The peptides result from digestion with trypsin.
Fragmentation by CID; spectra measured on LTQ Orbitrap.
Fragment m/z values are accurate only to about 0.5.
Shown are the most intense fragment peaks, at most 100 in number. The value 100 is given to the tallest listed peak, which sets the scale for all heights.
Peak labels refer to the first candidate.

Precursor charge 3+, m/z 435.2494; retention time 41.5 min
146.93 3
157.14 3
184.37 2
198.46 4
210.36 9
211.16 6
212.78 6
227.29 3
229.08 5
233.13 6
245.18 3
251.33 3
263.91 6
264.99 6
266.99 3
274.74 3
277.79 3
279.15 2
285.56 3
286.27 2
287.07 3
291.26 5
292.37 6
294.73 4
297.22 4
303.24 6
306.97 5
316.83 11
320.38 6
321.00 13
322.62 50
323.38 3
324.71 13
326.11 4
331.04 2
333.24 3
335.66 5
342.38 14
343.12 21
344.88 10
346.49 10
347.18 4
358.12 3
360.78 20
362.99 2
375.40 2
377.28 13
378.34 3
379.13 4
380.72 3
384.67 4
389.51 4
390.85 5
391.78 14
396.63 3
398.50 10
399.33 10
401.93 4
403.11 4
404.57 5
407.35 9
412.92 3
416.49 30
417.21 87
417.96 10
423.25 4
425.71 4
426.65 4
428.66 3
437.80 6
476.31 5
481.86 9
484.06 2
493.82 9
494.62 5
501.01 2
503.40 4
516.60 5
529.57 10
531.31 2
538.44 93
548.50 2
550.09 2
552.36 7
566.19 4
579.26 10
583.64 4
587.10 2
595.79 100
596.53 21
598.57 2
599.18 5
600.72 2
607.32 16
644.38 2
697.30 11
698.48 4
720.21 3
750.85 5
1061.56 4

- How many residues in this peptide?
  Peptide length = 11 residues.

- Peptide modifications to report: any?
  No modification to report.

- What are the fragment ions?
  * 379.13 = y3 +MTK
* 607.32 = y5 +ID
* 360.78 = y6^2 +L
* 481.86 = y8^2 +NK
* 538.44 = y9^2 +L
* 595.79 = y10^2 +D
* 229.08 = b2 +ID
* 342.38 = b3 +L
* 697.30 = b6 +NKL
* 579.26 = b10^2
* 698.48 = b6 isotope

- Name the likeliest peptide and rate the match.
  * IDLNKLIDMTK [0.99]

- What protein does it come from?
  Calcineurin-like phosphoesterase domain-containing protein (C8U37_11042, A0A2T5IJX7), residues 62 to 72.

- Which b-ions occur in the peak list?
  b2, b3, b6 and b10.